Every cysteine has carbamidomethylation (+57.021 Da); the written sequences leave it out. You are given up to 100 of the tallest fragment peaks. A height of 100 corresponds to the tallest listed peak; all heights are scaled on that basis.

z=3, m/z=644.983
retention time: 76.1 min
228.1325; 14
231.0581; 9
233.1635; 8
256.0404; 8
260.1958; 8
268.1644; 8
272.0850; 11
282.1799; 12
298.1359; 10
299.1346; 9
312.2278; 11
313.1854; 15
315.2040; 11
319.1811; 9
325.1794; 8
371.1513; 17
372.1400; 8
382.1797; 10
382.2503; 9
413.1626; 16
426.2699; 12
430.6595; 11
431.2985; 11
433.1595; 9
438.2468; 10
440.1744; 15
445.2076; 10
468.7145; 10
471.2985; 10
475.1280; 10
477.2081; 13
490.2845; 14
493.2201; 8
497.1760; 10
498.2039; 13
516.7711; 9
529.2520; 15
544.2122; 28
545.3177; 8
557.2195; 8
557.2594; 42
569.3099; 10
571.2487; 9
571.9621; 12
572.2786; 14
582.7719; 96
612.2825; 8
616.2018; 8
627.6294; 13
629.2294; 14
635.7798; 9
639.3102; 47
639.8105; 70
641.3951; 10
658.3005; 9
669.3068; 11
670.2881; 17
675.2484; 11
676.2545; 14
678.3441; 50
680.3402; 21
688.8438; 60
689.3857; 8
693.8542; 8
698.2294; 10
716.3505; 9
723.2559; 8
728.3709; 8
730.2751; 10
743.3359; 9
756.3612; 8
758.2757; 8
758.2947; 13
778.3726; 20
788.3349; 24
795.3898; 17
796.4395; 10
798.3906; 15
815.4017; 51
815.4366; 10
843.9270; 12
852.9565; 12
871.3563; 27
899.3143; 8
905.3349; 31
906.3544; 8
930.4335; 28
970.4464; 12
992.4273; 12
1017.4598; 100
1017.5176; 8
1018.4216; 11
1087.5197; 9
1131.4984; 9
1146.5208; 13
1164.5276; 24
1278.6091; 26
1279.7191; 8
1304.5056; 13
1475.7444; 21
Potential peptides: {"DDLNVVLFSDHGMTELK": 0.50, "DDINVVLFSDHGMTELK": 0.50}
The sequence fits with Ile and with Leu.
Peaks accounted for for the leading candidate: 260.1958 is y2 | 490.2845 is y4 | 678.3441 is y6 | 815.4017 is y7 | 930.4335 is y8 | 1017.4598 is y9 | 1164.5276 is y10 | 582.7719 is y10(2+) | 639.3102 is y11(2+) | 688.8438 is y12(2+) | 1475.7444 is y13 | 795.3898 is y14(2+) | 231.0581 is b2 | 557.2594 is b5 | 1146.5208 is y10-H2O | 440.1744 is b4-H2O | 312.2278 is int. VVL | 313.1854 is int. NVV | 426.2699 is int. LNVV | 639.8105 is y11(2+)+i

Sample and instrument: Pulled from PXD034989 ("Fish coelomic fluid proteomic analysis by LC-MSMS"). Protease used: trypsin. Spectra were acquired on timsTOF Pro.